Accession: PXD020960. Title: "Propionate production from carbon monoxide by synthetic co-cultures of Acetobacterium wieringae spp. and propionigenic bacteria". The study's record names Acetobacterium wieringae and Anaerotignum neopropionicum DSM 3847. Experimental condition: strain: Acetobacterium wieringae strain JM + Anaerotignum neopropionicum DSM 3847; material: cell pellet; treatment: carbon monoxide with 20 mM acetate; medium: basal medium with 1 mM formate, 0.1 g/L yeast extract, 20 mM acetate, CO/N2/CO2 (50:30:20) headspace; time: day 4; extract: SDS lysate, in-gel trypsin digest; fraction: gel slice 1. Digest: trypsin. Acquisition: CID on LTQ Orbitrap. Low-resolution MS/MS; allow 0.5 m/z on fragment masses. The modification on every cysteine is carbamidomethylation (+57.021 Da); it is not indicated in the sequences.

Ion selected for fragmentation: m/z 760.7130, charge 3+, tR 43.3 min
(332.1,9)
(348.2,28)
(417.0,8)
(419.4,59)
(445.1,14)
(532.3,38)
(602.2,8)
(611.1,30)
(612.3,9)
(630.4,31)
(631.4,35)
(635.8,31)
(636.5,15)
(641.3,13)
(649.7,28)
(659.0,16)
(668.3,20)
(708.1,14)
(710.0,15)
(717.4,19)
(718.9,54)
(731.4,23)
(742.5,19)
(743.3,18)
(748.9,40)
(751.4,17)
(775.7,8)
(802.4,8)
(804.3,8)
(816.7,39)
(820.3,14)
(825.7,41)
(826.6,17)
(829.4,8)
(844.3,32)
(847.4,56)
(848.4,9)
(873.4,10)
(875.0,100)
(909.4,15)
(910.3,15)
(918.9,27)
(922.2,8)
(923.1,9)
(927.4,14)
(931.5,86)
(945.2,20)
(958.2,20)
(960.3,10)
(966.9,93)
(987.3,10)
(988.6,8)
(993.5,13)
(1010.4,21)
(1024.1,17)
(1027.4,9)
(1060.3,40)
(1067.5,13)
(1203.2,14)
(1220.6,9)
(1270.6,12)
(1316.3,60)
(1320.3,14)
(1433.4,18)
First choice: SEDIGQTLTDPYISEVLANSK
Match probability: 99%
Mass error: +0.1 ppm
Share of listed intensity explained: 64%
Bonds covered: 14 of 20
Protein match: Chemotaxis protein CheW (FXB42_01900, A0A5D0WWM1)
Protein's organism: Acetobacterium wieringae
Order not shown by the fragments: S1-D3, G5-Q6, P11-Y12, S14-E15, N19-S20
Peak identities:
875.0,b16(2+)
966.9,b18(2+)
931.5,b17(2+)
419.4,y4
847.4,y8
718.9,y13(2+)
825.7,b15(2+) or y15(2+)
1060.3,b10
532.3,y5
631.4,y6
844.3,b8
630.4,b6
611.1,y11(2+)
348.2,y3
918.9,y17(2+)
731.4,b7
958.2,b18-18(2+)
945.2,b9
668.3,y12(2+)
742.5,y7-18
717.4,b13(2+)
710.0,y13-18(2+)
445.1,b4
927.4,b9-18
1067.5,b20(2+)
960.3,y9
1220.6,y11
848.4,y8 M+1
332.1,b3
829.4,y8-18
775.7,y14(2+)
417.0,a4